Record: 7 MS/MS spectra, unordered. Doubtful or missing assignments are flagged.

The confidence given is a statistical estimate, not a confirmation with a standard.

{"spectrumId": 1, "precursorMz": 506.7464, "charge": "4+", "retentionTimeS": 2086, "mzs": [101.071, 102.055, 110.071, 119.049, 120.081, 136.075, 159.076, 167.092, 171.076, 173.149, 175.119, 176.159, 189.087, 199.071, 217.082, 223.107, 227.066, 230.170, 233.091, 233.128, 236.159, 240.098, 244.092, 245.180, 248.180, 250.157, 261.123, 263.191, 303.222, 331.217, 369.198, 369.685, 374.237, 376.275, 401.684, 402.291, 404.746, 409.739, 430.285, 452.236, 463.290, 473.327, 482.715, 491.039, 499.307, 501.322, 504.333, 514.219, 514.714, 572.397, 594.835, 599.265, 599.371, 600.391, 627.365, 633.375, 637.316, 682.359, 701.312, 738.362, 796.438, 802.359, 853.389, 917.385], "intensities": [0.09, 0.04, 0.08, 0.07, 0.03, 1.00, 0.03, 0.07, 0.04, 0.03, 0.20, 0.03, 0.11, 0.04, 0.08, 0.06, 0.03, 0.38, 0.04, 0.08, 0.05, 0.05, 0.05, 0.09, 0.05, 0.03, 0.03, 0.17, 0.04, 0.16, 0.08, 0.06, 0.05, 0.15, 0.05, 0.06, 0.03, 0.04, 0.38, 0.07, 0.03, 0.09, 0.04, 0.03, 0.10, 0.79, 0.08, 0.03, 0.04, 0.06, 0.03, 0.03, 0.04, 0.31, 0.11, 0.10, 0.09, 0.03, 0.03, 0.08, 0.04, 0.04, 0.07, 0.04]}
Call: [TMT6plex]-TVAVYSEQDTGQM[Oxidation]H[Carbamidomethyl]R - moderate
Peak labels: 175.119 [y1], 369.198 [y2], 701.312 [y5], 802.359 [y6], 401.684 [y6^2], 917.385 [y7], 331.217 [b1], 430.285 [b2], 501.322 [b3], 600.391 [b4], 452.236 [y3-CH4SO], 637.316 [y5-CH4SO], 738.362 [y6-CH4SO], 369.685 [y6-CH4SO^2], 853.389 [y7-CH4SO], 514.219 [y8-H2O^2], 514.714 [y8-NH3^2], 303.222 [a1], 402.291 [a2], 473.327 [a3], 572.397 [a4], 159.076 [int TG], 189.087 [int SE-CO], 199.071 [int SE-H2O], 217.082 [int SE], 244.092 [int QD], 101.071 [imm Q], 102.055 [imm E], 110.071 [imm H], 136.075 [imm Y], 230.170 [tag ion]

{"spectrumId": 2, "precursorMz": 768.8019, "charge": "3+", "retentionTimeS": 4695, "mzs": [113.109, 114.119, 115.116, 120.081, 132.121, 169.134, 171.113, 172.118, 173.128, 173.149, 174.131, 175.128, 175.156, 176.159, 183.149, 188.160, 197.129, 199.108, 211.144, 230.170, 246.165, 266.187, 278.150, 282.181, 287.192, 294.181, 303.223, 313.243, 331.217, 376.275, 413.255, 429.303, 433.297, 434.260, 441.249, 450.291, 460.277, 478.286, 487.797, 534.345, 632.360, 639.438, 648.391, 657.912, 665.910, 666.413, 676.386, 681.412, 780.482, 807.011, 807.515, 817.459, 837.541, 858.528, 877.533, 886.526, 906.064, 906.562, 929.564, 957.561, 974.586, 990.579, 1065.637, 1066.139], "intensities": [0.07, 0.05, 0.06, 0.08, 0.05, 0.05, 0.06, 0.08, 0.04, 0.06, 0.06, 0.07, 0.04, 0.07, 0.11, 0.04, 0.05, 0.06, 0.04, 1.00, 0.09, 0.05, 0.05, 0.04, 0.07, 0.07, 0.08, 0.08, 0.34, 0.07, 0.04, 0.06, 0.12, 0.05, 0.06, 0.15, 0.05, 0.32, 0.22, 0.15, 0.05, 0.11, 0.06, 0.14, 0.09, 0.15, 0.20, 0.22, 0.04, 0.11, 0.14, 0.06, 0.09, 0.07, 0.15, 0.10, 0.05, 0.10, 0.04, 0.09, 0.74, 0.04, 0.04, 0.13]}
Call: [TMT6plex]-TFPTP[Oxidation]IAK[TMT6plex]PPVFTGK[TMT6plex] - weak; alternatively [TMT6plex]-TFPTPIAK[TMT6plex]P[Oxidation]PVFTGK[TMT6plex] - very weak
Positional isomers that this scan does not fully resolve.
Peak labels, assuming the first: 376.275 [y1], 433.297 [y2], 534.345 [y3], 681.412 [y4], 780.482 [y5], 877.533 [y6], 974.586 [y7], 487.797 [y7^2], 331.217 [b1], 478.286 [b2], 676.386 [b4], 665.910 [b8^2], 957.561 [y7-NH3], 657.912 [y8-NH3^2], 460.277 [b2-H2O], 303.223 [a1], 450.291 [a2], 648.391 [a4], 169.134 [int PV-CO], 171.113 [int PT-CO], 197.129 [int PV], 199.108 [int PT], 294.181 [int PPV], 429.303 [int AK[TMT6plex]], 441.249 [int PPVF], 639.438 [int IAK[TMT6plex]P], 120.081 [imm F], 230.170 [tag ion], 666.413 [b8^2 13C]

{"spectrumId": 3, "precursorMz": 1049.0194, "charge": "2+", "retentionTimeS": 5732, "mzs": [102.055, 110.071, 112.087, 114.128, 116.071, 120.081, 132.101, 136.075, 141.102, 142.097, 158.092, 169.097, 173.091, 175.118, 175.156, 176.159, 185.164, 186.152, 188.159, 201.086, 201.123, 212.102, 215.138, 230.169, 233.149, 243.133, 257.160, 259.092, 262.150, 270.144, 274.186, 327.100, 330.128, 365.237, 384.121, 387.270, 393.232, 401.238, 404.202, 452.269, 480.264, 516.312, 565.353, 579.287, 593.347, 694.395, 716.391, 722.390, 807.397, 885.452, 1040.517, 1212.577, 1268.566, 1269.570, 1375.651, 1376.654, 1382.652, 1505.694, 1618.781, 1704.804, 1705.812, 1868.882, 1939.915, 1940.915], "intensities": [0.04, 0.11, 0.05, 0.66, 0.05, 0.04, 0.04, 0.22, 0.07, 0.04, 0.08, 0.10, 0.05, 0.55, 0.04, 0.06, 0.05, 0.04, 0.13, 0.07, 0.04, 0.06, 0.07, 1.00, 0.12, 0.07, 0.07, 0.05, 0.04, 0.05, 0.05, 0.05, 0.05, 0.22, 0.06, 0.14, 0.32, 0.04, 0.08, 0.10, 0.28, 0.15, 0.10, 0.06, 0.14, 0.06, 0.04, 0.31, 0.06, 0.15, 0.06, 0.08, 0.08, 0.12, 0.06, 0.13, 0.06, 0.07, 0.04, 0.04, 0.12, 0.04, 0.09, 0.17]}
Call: [TMT6plex]-YSLEYYM[Dioxidation]GLAEELVR - strong
Mods: a TMT 6/10/11-plex tag on the N-terminus and dioxidation on M7 | Precursor error: -4.6 ppm | Bonds covered: 11 of 14
Peak labels: 175.118 [y1], 274.186 [y2], 387.270 [y3], 516.312 [y4], 716.391 [y6], 1212.577 [y10], 1375.651 [y11], 1704.804 [y14], 393.232 [b1], 480.264 [b2], 593.347 [b3], 722.390 [b4], 885.452 [b5], 1268.566 [b8], 158.092 [y1-NH3], 257.160 [y2-NH3], 365.237 [a1], 452.269 [a2], 565.353 [a3], 694.395 [a4], 1040.517 [precursor-NH3^2], 173.091 [int AE-CO], 201.086 [int AE], 201.123 [int SL], 215.138 [int LE-CO], 243.133 [int LE], 259.092 [int EE], 327.100 [int YM[Dioxidation]], 330.128 [int AEE], 384.121 [int YM[Dioxidation]G], 102.055 [imm E], 112.087 [imm R-NH3], 136.075 [imm Y], 230.169 [tag ion]

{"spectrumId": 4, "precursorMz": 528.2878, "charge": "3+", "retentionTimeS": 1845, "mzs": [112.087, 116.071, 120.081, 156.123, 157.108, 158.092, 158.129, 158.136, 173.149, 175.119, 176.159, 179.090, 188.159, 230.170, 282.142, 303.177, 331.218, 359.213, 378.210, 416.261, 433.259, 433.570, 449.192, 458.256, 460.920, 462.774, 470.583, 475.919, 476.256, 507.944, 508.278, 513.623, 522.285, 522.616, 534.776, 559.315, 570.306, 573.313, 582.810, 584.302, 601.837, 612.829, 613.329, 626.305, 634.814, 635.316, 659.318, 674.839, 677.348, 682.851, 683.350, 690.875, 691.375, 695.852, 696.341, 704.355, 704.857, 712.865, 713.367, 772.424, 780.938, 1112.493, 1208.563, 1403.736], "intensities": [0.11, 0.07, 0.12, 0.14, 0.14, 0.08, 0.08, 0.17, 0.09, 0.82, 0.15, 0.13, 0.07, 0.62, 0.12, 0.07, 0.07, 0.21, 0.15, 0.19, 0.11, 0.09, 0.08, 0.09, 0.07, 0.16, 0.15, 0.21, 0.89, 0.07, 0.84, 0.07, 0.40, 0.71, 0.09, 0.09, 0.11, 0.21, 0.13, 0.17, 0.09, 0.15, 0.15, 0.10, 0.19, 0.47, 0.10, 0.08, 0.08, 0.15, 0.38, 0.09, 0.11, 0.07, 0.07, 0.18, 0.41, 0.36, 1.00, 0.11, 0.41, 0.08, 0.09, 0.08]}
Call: [TMT6plex]-EGNEK[TMT6plex]EIQR, carrying a sodium ion in place of a proton (+21.982 Da) at an undetermined site - strong
Peak labels: 175.119 [y1], 303.177 [y2], 416.261 [y3], 462.774 [y5^2], 612.829 [y8^2], 359.213 [b1], 659.318 [b4], 584.302 [b6^2], 157.108 [y1-H2O], 158.092 [y1-NH3], 331.218 [a1], 522.285 [precursor-H2O^3], 522.616 [precursor-NH3^3], 112.087 [imm R-NH3], 230.170 [tag ion], 613.329 [y8^2 13C]

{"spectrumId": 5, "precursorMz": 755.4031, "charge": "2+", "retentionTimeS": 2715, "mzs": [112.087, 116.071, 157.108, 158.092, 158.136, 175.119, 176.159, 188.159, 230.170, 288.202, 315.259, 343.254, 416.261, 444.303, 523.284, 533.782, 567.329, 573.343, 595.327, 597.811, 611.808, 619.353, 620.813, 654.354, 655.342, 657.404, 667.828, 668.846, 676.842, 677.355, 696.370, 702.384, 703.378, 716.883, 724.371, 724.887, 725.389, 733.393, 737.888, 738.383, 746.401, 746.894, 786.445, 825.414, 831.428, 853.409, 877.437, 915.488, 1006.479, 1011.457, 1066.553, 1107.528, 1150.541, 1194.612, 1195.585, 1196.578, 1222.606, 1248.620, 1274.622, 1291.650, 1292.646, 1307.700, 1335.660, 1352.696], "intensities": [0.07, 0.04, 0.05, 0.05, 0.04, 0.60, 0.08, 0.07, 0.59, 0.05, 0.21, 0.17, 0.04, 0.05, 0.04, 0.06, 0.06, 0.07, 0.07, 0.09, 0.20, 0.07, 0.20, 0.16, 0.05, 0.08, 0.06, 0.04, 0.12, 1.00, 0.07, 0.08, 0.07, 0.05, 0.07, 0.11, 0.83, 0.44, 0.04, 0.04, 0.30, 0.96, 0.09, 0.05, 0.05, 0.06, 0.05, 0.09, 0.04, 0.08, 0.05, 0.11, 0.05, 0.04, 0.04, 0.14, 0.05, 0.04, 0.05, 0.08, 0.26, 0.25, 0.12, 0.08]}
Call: [TMT6plex]-ITEEEQLQLR with a sodium ion in place of a proton (+21.982 Da) (unlocalised) - strong
Peak labels: 175.119 [y1], 288.202 [y2], 416.261 [y3], 657.404 [y5], 786.445 [y6], 915.488 [y7], 343.254 [b1], 444.303 [b2], 595.327 [b3], 724.371 [b4], 853.409 [b5], 1222.606 [b8], 157.108 [y1-H2O], 158.092 [y1-NH3], 1150.541 [y9-NH3], 315.259 [a1], 567.329 [a3], 696.370 [a4], 825.414 [a5], 1194.612 [a8], 746.401 [precursor-H2O^2], 746.894 [precursor-NH3^2], 112.087 [imm R-NH3], 230.170 [tag ion]

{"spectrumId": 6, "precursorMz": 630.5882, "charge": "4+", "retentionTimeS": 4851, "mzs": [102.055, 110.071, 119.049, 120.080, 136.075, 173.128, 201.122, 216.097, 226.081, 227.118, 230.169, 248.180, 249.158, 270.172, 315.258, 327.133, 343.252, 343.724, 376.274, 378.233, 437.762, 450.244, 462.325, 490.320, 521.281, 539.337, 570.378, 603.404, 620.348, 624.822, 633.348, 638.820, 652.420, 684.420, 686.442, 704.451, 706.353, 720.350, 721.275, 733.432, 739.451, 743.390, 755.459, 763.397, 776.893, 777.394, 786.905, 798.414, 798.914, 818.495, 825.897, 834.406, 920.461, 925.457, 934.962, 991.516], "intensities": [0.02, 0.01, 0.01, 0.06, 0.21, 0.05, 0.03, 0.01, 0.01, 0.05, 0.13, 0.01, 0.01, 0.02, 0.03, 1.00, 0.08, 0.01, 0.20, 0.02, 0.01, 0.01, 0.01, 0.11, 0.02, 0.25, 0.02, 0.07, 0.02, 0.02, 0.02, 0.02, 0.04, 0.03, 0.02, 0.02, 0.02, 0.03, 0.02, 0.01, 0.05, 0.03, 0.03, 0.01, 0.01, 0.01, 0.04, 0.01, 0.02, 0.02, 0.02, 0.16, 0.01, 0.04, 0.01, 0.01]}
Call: [TMT6plex]-LFLTNESGYYLDISLYK[TMT6plex] and a sodium ion in place of a proton (+21.982 Da), position not fixed by the fragments - strong
Peak labels: 376.274 [y1], 539.337 [y2], 270.172 [y2^2], 652.420 [y3], 739.451 [y4], 633.348 [y8^2], 743.390 [y10^2], 786.905 [y11^2], 343.252 [b1], 490.320 [b2], 603.404 [b3], 704.451 [b4], 818.495 [b5], 686.442 [b4-H2O], 315.258 [a1], 462.325 [a2], 102.055 [imm E], 120.080 [imm F], 136.075 [imm Y], 230.169 [tag ion]

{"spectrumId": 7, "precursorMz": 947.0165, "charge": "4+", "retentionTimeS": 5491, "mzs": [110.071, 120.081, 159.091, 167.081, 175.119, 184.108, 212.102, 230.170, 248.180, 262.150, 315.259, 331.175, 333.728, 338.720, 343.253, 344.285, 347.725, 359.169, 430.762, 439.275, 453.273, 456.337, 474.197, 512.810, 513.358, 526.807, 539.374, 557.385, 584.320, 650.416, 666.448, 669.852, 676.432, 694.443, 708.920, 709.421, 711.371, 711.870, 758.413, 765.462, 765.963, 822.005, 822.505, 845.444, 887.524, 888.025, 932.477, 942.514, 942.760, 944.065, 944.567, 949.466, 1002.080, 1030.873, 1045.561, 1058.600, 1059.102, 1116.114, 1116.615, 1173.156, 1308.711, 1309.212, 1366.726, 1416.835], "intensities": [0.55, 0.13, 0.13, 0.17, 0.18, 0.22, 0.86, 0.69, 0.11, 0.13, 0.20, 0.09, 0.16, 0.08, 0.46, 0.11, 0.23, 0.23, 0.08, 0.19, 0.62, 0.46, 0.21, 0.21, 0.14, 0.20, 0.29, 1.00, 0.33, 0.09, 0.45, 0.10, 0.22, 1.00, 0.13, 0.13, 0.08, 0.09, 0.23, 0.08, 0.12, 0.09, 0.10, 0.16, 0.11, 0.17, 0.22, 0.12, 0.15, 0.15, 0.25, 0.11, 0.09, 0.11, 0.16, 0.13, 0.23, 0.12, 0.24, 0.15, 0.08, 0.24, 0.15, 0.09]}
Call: [TMT6plex]-IITHPNFN[Deamidated]GNTLDNDIM[Oxidation]LIK[TMT6plex]LSSPATLNSR - moderate; alternatively [TMT6plex]-IITHPNFNGNTLDNDIM[Oxidation]LIK[TMT6plex]LSSPATLNSR at M+1 - very weak
The 1 Da shift has two readings: isotope or deamidation.
Peak labels, assuming the first: 175.119 [y1], 262.150 [y2], 758.413 [y7], 845.444 [y8], 932.477 [y9], 1045.561 [y10], 343.253 [b1], 456.337 [b2], 557.385 [b3], 694.443 [b4], 347.725 [b4^2], 453.273 [b6^2], 526.807 [b7^2], 584.320 [b8^2], 669.852 [b10^2], 359.169 [y3-NH3], 539.374 [b3-H2O], 676.432 [b4-H2O], 338.720 [b4-H2O^2], 887.524 [b6-H2O], 711.371 [b11-H2O^2], 315.259 [a1], 666.448 [a4], 942.514 [precursor-H2O^4], 942.760 [precursor-NH3^4], 184.108 [int PN-CO], 212.102 [int PN], 474.197 [int PNFN[Deamidated]], 110.071 [imm H], 120.081 [imm F], 230.170 [tag ion], 711.870 [b11-H2O^2 13C]

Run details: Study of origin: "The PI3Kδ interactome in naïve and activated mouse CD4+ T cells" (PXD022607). Origin (species): Mus musculus. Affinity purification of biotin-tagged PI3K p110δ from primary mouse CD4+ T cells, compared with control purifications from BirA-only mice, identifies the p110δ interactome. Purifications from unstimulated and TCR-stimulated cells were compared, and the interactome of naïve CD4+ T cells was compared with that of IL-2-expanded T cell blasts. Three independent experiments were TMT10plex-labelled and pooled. Sample conditions: material: CD4+ T cell blasts; extract: streptavidin affinity purification; mixed: p110δ-AviTag vs control pull-down, unstimulated vs TCR-stimulated. The proteins underwent trypsin digestion. The mass spectrometer used was Q Exactive Plus, with HCD as the fragmentation method.